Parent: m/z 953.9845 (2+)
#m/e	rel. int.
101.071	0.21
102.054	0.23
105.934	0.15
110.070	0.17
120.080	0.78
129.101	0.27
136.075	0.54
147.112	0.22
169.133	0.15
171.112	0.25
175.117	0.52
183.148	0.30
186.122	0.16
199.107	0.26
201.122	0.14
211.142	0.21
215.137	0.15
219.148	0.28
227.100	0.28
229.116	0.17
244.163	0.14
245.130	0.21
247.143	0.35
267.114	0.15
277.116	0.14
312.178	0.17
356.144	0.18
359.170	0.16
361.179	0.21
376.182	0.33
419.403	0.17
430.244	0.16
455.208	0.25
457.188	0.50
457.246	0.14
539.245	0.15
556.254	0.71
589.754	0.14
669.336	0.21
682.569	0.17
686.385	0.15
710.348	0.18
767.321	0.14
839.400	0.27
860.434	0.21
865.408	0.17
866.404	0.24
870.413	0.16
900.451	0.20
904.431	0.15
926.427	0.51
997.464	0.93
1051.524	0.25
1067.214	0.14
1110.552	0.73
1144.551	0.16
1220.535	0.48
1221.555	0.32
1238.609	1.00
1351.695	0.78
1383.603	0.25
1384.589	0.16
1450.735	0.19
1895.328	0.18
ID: TPEEVIQIASEMVAYAR - secure
Modifications: none
Precursor error: +2.0 ppm
Share of listed intensity explained: 51%
Bond coverage: 10 of 16
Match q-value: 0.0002
Protein: 2-isopropylmalate synthase (AXG93_1200s1730, A0A176WL07)
Residues: 216-232
Marked peaks:
mz,ion
175.117,y(1)
710.348,y(6)
839.400,y(7)
926.427,y(8)
997.464,y(9)
1110.552,y(10)
1238.609,y(11)
1351.695,y(12)
1450.735,y(13)
199.107,b(2)
457.188,b(4)
556.254,b(5)
669.336,b(6)
455.208,y(8)-17^2+
1051.524,b(10)-17
171.112,a(2)
201.122,int(EV-28)
227.100,int(PE)
229.116,int(EV)
356.144,int(PEE)
101.071,immonium Q
102.054,immonium E
136.075,immonium Y

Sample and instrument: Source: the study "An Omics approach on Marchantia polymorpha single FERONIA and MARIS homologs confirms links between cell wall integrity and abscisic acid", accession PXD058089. Organism(s): Marchantia polymorpha. Recorded for this sample: run type: fraction series; material: thallus with rhizoids; pooled conditions: Tak-1, Tak-2, Mpfer-1, Mpmri-1; extract: strong cation exchange fractionation; fraction: SCX fraction 8. The proteins were cleaved with trypsin. Mass spectrometer Q Exactive Plus, fragmentation HCD.